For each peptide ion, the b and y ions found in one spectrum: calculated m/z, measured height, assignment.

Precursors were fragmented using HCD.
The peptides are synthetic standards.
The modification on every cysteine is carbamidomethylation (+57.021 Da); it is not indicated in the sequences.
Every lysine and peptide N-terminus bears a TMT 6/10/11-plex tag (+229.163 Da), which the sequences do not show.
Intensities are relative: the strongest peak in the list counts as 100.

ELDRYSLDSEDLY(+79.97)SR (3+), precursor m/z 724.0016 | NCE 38
611.319 100 [b8^2+]
776.870 82 [b11^2+]
618.265 44 [y4]
949.366 43 [y7]
175.119 37 [y1]
587.324 31 [b3]
792.341 19 [y12^2+]
372.216 18 [b4^2+]
733.292 17 [y5]
719.357 16 [b10^2+]
833.412 16 [b12^2+]
1064.393 12 [y8]
359.213 10 [b1]
998.443 10 [b14^2+]
472.297 9 [b2]
262.151 8 [y2]
505.181 8 [y3]
654.835 8 [b9^2+]
497.264 7 [b6^2+]
862.334 6 [y6]
1264.509 6 [y10]
954.927 5 [b13^2+]
1177.477 5 [y9]
1427.573 5 [y11]
553.806 4 [b7^2+]

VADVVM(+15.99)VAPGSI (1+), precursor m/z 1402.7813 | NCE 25
1030.580 100 [b8]
959.543 46 [b7]
713.440 21 [b5]
860.475 19 [b6]
515.303 15 [b3]
614.371 12 [b4]
373.208 6 [y4]
1271.687 6 [b11]
329.239 3 [b1]
400.276 2 [b2]
444.245 2 [y5]
1127.633 2 [b9]
1184.655 2 [b10]

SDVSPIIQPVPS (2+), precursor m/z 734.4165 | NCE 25
203.103 100 [y2]
1069.609 46 [b8]
828.466 33 [b6]
1265.730 31 [b10]
941.551 26 [b7]
399.224 10 [y4]
618.330 10 [b4]
527.282 3 [y5]